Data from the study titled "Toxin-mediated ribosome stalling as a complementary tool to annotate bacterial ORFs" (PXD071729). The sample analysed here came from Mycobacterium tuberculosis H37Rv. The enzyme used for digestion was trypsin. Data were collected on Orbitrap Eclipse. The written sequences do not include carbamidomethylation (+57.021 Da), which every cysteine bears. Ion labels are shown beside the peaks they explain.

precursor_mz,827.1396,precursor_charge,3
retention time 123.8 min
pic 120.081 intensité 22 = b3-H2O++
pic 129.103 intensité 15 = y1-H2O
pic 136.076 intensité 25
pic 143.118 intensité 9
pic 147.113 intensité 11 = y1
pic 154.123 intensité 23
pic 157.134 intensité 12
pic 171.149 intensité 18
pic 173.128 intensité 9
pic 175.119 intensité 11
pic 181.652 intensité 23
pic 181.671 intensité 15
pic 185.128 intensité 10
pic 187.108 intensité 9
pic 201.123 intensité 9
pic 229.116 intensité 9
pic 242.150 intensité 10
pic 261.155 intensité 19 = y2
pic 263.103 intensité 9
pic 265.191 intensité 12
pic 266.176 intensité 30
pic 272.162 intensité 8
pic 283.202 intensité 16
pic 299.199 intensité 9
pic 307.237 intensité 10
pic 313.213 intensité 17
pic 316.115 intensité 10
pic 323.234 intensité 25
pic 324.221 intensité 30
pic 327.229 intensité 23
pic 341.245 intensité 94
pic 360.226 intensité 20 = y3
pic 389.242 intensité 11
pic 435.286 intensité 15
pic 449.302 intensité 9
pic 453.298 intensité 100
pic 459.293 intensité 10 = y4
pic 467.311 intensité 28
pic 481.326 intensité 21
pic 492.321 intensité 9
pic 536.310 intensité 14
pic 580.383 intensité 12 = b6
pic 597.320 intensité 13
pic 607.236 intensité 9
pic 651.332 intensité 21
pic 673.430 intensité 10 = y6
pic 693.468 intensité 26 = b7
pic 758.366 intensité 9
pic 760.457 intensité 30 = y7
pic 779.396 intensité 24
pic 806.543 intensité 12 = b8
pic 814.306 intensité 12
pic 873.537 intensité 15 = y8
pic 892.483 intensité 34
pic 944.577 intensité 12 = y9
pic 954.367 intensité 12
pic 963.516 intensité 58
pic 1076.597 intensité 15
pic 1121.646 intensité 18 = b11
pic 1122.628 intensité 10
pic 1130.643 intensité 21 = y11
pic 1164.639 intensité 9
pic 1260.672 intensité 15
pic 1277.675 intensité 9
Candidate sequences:
- AGKPLLIIAEDVEGEALSTLVVNK (prob. 99%)
Mods: none
Molecular formula: C111H191N27O36
Monoisotopic mass: 2478.3945 Da
Precursor error: +1.0 ppm
Share of listed intensity explained: 21%
Organism: Mycobacterium tuberculosis
Precursor neutral mass: 2478.397 Da
Specificity: one end was not made by the enzyme
Order not shown by the fragments: A1-L6, A9-D11, V12-E13, G14-E15, T19-L20